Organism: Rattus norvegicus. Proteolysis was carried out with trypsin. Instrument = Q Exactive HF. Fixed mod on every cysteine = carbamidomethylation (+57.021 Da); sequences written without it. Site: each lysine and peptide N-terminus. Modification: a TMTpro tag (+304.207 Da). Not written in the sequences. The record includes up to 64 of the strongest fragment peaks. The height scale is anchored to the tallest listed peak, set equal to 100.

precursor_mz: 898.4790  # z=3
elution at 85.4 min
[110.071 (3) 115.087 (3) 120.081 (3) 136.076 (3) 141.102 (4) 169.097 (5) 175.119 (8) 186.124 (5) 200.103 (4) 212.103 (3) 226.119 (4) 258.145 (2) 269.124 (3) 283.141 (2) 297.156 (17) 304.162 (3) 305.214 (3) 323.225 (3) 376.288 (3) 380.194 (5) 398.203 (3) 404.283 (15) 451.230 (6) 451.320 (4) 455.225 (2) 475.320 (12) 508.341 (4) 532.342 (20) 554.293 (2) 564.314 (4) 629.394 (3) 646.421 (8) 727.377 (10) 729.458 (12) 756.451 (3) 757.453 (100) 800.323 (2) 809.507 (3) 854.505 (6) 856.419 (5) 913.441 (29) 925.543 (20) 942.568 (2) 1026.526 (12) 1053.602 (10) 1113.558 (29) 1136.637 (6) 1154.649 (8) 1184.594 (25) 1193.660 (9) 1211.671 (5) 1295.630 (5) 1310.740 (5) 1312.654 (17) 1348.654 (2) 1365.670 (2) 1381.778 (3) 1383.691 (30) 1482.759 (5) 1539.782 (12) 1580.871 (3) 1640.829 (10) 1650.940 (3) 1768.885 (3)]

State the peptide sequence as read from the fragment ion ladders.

At charge 3+, a precursor m/z of 898.4790 gives a neutral mass of 2692.415 Da.

y-ion series, C-terminus onward, starting at 19.018 (water plus a proton):
y1 175.119: +156.101 = R
y2 304.162: +129.043 = E
y3 451.230: +147.068 = F
y4 564.314: +113.084 = L/I
y5 727.377: +163.063 = Y
y6 856.419: +129.042 = E
y7 913.441: +57.022 = G
y8 1026.526: +113.085 = L/I
y9 1113.558: +87.032 = S
y10 1184.594: +71.036 = A
y11 1312.654: +128.060 = Q
y12 1383.691: +71.037 = A
y13 1482.759: +99.068 = V
y14 1539.782: +57.023 = G
y15 1640.829: +101.047 = T
y16 1768.885: +128.056 = Q
Gap between the last y ion and the whole peptide (MH+): 924.54 = a gap that this step does not resolve

b series read N-terminus first; origin at a proton (1.007):
b1 404.283: +403.276 = V with the terminal +304.21
b2 475.320: +71.037 = A
b3 532.342: +57.022 = G
b4 629.394: +97.052 = P
b5 757.453: +128.059 = Q
b6 854.505: +97.052 = P
b7 925.543: +71.038 = A
b8 1053.602: +128.059 = Q
b9 1154.649: +101.047 = T
b10 1211.671: +57.022 = G
b11 1310.740: +99.069 = V
b12 1381.778: +71.038 = A
b14 1580.871: +199.093 = a gap that could be A + Q

Answer: the peptide is VAGPQPAQTGVAQASLGEYLFER, with calculated mass 2692.415 Da. These steps cannot tell L from I.

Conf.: 99%
Ions assigned: 175.119 = y1; 304.162 = y2; 451.230 = y3; 226.119 = y3^2+; 564.314 = y4; 727.377 = y5; 856.419 = y6; 913.441 = y7; 1026.526 = y8; 1113.558 = y9; 1184.594 = y10; 1312.654 = y11; 1383.691 = y12; 1482.759 = y13; 1539.782 = y14; 1640.829 = y15; 1768.885 = y16; 404.283 = b1; 475.320 = b2; 532.342 = b3; 629.394 = b4; 757.453 = b5; 854.505 = b6; 925.543 = b7; 1053.602 = b8; 1154.649 = b9; 1211.671 = b10; 1310.740 = b11; 1381.778 = b12; 1580.871 = b14; 1295.630 = y11-NH3; 1365.670 = y12-H2O; 1136.637 = b9-H2O; 1193.660 = b10-H2O; 376.288 = a1; 729.458 = a5; 141.102 = internal PA-CO; 169.097 = internal PA; 200.103 = internal AQ; 258.145 = internal TGV; 283.141 = internal GPQ; 297.156 = internal QPA; 380.194 = internal GPQP; 398.203 = internal PAQT; 455.225 = internal PAQTG; 554.293 = internal PAQTGV; 120.081 = F immonium; 136.076 = Y immonium; 305.214 = cleaved tag